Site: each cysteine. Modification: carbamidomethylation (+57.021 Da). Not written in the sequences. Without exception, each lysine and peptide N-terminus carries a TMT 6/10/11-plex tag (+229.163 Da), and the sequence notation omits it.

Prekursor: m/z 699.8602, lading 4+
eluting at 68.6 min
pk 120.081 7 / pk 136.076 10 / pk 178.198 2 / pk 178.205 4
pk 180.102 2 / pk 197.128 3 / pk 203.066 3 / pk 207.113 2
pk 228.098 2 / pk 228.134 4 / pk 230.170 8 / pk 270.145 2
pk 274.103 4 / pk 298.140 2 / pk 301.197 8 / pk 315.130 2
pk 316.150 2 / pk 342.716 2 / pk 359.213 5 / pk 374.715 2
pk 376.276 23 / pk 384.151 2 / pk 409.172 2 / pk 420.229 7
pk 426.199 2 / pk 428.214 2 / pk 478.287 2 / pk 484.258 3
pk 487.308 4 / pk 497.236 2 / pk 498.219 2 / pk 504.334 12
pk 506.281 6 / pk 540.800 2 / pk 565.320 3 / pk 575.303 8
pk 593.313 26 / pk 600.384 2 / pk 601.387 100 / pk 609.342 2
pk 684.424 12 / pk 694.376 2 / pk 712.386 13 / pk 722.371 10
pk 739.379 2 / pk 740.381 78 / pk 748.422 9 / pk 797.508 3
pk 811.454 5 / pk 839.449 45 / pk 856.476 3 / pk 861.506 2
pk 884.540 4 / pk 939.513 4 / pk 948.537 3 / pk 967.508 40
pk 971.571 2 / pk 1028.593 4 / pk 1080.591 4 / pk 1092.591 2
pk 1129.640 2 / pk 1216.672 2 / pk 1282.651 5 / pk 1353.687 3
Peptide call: EFSFVQLSDAYSTGSSLM(+15.99)PQK
P(correct): 99%
PTMs: oxidation on M18
Calculated mass: 2795.4093 Da
Share of listed intensity explained: 91%
From protein: Argininosuccinate lyase (Asl, Q91YI0)
Position in protein: 267-287
Organism: Mus musculus
Annotated peaks:
pk 120.081 7 (Imm-F) / pk 136.076 10 (Imm-Y) / pk 178.198 2 (none) / pk 178.205 4 (none)
pk 180.102 2 (none) / pk 197.128 3 (none) / pk 203.066 3 (internal SD) / pk 207.113 2 (none)
pk 228.098 2 (none) / pk 228.134 4 (internal VQ) / pk 230.170 8 (whole tag) / pk 270.145 2 (none)
pk 274.103 4 (internal SDA) / pk 298.140 2 (internal LSD-H2O) / pk 301.197 8 (y3²⁺) / pk 315.130 2 (none)
pk 316.150 2 (internal LSD) / pk 342.716 2 (y4-CH4SO²⁺) / pk 359.213 5 (b1) / pk 374.715 2 (y4²⁺)
pk 376.276 23 (y1) / pk 384.151 2 (none) / pk 409.172 2 (internal YSTG) / pk 420.229 7 (none)
pk 426.199 2 (none) / pk 428.214 2 (none) / pk 478.287 2 (a2) / pk 484.258 3 (none)
pk 487.308 4 (y2-NH3) / pk 497.236 2 (none) / pk 498.219 2 (none) / pk 504.334 12 (y2)
pk 506.281 6 (b2) / pk 540.800 2 (none) / pk 565.320 3 (a3) / pk 575.303 8 (b3-H2O)
pk 593.313 26 (b3) / pk 600.384 2 (none) / pk 601.387 100 (y3) / pk 609.342 2 (none)
pk 684.424 12 (y4-CH4SO) / pk 694.376 2 (none) / pk 712.386 13 (a4) / pk 722.371 10 (y11²⁺)
pk 739.379 2 (none) / pk 740.381 78 (b4) / pk 748.422 9 (y4) / pk 797.508 3 (y5-CH4SO)
pk 811.454 5 (a5) / pk 839.449 45 (b5) / pk 856.476 3 (none) / pk 861.506 2 (y5)
pk 884.540 4 (y6-CH4SO) / pk 939.513 4 (a6) / pk 948.537 3 (y6) / pk 967.508 40 (b6)
pk 971.571 2 (y7-CH4SO) / pk 1028.593 4 (y8-CH4SO) / pk 1080.591 4 (b7) / pk 1092.591 2 (y8)
pk 1129.640 2 (y9-CH4SO) / pk 1216.672 2 (y10-CH4SO) / pk 1282.651 5 (b9) / pk 1353.687 3 (b10)

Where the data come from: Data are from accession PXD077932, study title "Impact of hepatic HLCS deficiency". The sample is from Mus musculus. Sample details: run type: fraction series; material: liver; genotype: Hlcs floxed; time: 24 h fasted; tmt mix: eGFP-injected control and iCre-injected Hlcs liver knockout; fraction: 8. Digestion: trypsin. How were the spectra acquired? On Orbitrap Fusion Lumos, using HCD.